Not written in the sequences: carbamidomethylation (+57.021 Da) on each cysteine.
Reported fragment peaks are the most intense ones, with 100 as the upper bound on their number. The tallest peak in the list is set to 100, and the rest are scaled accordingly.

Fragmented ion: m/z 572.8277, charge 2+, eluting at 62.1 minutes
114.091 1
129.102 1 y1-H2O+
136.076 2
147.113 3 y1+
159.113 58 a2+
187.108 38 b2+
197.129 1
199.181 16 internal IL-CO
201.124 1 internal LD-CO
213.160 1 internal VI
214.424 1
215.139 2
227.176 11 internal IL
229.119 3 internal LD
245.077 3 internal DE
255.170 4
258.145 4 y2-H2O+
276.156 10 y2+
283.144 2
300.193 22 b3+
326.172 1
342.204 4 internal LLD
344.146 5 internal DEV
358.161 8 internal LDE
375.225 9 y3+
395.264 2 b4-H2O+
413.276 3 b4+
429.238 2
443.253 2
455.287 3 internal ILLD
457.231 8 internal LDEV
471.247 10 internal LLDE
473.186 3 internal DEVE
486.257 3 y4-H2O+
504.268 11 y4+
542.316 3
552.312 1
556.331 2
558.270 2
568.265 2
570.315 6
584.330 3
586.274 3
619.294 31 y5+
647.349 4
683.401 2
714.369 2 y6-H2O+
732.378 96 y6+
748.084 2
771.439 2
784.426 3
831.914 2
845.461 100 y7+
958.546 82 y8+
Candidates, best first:
1. SVILLDEVEK 99%
Formula: C51H89N11O18
Error: +1.9 ppm
Backbone bonds with an ion: 8 of 9
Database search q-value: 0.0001
Precursor neutral mass: 1143.641 Da
Order taken from the database: S1-V2

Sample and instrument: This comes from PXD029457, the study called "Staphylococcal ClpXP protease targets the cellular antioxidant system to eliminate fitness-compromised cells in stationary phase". This one is from Staphylococcus aureus. Digest: trypsin. Data acquired on Orbitrap Fusion Lumos.